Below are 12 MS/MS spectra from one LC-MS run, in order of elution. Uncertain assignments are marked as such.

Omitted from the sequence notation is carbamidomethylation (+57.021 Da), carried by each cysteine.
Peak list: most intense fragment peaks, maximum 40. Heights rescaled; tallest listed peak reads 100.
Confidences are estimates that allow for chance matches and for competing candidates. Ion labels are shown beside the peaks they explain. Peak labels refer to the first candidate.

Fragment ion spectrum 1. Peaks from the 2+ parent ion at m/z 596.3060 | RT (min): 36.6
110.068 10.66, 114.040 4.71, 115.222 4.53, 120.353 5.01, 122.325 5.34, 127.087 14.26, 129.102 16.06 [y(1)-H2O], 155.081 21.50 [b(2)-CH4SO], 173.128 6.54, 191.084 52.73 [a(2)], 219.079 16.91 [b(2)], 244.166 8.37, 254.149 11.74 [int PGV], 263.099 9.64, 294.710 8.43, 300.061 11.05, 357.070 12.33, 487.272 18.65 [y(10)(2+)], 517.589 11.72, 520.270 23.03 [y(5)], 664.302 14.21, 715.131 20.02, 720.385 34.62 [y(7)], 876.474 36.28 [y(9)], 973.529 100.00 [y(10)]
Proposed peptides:
  M(ox)APGVTVTNSAK [0.90]
Calculated mass: 1190.5965 Da; Error: +0.8 ppm; Bonds covered: 4 of 11; From protein: Large ribosomal subunit protein uL6 (g.2060, A0A1B6G3Q1); Position in protein: 126-137

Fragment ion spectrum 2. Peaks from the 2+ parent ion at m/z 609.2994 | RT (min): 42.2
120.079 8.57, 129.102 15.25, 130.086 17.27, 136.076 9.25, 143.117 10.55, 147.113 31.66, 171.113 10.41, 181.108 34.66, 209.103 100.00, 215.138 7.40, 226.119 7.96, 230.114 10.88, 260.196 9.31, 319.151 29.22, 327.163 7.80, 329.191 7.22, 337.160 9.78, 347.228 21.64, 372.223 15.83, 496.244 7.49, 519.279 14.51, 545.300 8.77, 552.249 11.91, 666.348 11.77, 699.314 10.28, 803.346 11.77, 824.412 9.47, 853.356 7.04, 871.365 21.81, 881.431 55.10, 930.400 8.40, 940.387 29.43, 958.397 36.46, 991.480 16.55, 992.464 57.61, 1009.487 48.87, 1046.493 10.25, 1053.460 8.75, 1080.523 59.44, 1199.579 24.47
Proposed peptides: unidentified

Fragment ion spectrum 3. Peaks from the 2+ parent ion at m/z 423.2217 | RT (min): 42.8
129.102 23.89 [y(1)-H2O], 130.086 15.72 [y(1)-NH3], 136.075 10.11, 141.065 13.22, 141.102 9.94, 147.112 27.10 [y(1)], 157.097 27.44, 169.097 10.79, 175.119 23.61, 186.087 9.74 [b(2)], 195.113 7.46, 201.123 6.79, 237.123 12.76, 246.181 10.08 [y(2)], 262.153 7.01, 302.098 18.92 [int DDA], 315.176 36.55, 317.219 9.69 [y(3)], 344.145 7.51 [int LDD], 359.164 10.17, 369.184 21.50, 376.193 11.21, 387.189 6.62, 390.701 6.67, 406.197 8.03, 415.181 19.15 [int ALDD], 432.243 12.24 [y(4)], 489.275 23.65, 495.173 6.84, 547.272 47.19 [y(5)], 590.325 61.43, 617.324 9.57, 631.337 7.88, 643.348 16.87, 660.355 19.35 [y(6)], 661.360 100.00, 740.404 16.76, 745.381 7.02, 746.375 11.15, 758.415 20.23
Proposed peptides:
  NALDDAVK [0.98]
Calculated mass: 844.4290 Da; Error: -0.2 ppm; Bonds covered: 6 of 7; From protein: Signal peptidase complex subunit 2 (g.32286, A0A1B6FFI2); Position in protein: 26-33

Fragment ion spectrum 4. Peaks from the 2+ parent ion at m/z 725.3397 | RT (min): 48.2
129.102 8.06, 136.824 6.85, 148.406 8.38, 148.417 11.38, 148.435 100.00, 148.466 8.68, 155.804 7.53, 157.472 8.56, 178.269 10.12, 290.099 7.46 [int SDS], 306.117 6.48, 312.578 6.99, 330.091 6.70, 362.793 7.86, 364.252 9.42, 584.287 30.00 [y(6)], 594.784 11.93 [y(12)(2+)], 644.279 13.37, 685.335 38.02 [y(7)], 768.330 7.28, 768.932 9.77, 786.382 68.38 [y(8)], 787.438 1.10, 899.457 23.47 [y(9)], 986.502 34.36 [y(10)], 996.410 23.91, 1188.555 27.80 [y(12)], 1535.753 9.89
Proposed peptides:
  GGFSDSLTTGHAGSR [0.90]
Calculated mass: 1448.6644 Da; Error: +0.3 ppm; Bonds covered: 6 of 14

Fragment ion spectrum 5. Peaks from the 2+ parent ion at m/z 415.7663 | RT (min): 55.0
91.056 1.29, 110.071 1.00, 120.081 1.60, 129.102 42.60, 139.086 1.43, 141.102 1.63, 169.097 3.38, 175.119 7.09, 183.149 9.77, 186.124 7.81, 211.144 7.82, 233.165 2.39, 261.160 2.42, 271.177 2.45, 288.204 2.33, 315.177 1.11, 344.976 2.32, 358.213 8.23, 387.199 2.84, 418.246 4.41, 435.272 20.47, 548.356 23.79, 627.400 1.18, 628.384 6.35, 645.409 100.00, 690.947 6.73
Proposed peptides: unassigned

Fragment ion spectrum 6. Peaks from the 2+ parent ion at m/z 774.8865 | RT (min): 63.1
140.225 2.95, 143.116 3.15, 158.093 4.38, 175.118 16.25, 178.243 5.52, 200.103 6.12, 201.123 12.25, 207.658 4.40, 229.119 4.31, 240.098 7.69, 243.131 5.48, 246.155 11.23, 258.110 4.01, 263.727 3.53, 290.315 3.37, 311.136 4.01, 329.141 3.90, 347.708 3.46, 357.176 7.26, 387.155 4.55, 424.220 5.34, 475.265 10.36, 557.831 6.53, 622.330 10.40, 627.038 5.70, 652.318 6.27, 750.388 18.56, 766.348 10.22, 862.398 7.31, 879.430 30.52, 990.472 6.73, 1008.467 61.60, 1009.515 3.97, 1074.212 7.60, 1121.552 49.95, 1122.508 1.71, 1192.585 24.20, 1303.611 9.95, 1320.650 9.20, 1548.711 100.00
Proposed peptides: no confident match

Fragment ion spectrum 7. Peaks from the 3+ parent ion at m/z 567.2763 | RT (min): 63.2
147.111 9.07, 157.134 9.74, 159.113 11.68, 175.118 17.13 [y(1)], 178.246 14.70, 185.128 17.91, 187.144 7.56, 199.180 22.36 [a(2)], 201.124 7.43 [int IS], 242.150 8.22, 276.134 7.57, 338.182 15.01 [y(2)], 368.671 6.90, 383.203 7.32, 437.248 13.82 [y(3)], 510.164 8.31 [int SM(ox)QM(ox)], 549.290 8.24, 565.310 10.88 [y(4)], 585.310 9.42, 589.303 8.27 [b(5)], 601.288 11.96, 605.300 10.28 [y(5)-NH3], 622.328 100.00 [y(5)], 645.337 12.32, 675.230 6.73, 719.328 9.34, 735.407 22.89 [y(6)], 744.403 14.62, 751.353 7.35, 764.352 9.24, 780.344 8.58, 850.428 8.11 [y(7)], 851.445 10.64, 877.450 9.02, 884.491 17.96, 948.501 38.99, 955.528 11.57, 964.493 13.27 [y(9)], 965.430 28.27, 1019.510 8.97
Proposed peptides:
  LISM(ox)QM(ox)GGDLGQVYR [0.99]
Calculated mass: 1698.8069 Da; Error: +0.1 ppm; Bonds covered: 9 of 14

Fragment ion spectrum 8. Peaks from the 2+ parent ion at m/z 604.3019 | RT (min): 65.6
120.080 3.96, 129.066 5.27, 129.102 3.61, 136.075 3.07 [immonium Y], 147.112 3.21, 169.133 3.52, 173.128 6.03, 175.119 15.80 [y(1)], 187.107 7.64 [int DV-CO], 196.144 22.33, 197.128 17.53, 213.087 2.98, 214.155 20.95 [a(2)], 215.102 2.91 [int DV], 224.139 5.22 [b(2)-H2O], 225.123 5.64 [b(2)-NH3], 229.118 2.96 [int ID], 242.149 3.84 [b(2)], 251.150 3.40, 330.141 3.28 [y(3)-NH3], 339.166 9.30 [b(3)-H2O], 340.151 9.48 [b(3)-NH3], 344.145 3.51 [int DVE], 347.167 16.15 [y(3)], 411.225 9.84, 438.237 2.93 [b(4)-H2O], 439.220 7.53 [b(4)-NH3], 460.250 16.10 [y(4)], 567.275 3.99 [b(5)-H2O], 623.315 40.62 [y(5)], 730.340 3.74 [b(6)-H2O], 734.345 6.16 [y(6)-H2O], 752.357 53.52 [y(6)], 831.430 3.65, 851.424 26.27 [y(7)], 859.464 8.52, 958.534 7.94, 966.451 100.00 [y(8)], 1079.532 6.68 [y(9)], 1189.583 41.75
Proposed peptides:
  QIDVEYIGDR [0.99]
Calculated mass: 1206.5881 Da; Error: +1.0 ppm; Bonds covered: 8 of 9; From protein: ADF-H domain-containing protein (g.13222, A0A1B6F2Z6); Position in protein: 36-45

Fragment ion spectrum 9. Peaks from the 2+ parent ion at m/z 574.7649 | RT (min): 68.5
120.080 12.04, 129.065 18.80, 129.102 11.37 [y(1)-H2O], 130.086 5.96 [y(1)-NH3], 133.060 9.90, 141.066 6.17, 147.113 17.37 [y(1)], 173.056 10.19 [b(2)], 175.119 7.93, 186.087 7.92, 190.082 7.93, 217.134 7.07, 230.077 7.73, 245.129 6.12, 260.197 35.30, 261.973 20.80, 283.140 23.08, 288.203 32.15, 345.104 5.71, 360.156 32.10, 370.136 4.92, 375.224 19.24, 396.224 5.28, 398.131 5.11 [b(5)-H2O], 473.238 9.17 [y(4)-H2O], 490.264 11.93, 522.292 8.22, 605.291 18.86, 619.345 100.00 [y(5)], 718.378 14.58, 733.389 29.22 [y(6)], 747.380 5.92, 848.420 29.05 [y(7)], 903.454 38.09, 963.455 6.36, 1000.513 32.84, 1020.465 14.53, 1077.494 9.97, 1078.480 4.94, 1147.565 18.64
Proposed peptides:
  GDAGDNKQDTK [0.95]
Calculated mass: 1147.5105 Da; Error: +4.1 ppm; Bonds covered: 5 of 10; From protein: Bumetanide-sensitive sodium-(Potassium)-chloride cotransporter (g.29164, A0A1B6FHX3); Position in protein: 832-842

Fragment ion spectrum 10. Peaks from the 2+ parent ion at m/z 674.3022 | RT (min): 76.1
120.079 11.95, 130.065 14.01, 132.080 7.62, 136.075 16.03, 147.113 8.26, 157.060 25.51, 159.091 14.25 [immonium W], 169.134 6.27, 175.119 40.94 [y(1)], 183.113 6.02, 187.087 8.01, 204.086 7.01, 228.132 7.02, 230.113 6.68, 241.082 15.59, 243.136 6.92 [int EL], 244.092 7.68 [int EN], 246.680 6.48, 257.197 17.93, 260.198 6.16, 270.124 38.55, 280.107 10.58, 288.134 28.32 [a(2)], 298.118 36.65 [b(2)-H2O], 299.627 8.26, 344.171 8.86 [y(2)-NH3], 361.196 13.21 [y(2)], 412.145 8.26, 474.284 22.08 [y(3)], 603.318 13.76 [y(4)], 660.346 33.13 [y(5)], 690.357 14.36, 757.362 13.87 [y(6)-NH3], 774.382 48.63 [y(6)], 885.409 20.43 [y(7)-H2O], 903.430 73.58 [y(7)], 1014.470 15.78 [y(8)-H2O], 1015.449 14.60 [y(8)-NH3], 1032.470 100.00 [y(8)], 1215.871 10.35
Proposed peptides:
  EWEENGELWR [0.99]
Calculated mass: 1346.5891 Da; Error: +0.5 ppm; Bonds covered: 8 of 9; From protein: Uncharacterized protein (g.15284, A0A1B6EJI5); Position in protein: 72-81

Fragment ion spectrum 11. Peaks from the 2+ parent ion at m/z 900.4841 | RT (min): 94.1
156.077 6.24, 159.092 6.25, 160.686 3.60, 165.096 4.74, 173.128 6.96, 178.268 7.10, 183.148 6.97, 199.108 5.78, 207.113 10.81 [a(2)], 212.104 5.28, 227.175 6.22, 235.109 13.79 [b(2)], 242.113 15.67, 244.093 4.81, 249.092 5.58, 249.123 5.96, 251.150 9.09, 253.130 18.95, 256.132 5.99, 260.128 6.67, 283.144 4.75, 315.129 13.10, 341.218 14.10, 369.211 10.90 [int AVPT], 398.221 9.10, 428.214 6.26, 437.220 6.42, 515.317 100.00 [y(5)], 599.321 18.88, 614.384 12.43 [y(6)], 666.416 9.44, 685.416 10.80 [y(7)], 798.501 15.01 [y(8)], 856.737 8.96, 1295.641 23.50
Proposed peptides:
  AYFTSATM(ox)IIAVPTGIK [0.90]
Calculated mass: 1798.9539 Da; Error: -0.1 ppm; Bonds covered: 5 of 16

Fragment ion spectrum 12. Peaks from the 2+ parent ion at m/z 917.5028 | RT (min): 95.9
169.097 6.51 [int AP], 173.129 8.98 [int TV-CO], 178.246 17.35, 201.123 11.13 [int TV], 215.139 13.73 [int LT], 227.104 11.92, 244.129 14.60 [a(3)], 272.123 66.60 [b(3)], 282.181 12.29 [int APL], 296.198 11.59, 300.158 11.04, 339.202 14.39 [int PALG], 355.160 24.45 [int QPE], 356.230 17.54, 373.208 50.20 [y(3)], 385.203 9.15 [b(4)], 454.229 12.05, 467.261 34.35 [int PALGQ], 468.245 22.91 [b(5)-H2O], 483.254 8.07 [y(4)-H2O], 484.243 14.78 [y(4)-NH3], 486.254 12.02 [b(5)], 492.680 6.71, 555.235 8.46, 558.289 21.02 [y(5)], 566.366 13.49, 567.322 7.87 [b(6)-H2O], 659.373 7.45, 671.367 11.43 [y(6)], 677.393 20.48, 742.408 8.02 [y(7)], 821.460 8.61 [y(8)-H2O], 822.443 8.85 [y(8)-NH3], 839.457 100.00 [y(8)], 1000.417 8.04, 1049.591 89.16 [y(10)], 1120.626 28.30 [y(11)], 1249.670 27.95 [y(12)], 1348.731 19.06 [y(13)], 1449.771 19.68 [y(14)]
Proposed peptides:
  DGVLTVEAPLPALGQPEK [0.99]
Calculated mass: 1832.9884 Da; Error: +1.5 ppm; Bonds covered: 11 of 17; From protein: SHSP domain-containing protein (g.15390, A0A1B6FH32); Position in protein: 164-181

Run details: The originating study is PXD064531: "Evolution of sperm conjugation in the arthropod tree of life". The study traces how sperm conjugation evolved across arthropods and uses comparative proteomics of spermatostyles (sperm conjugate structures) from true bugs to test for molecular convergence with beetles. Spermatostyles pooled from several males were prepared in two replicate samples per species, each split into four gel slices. Conditions of this sample: organism: Lepyronia quadrangularis; material: spermatostyles (pooled from several males); extract: SDS-PAGE gel slice, in-gel tryptic digest; fraction: gel slice 4. Protease used: trypsin. Acquisition was done on Orbitrap Fusion Lumos.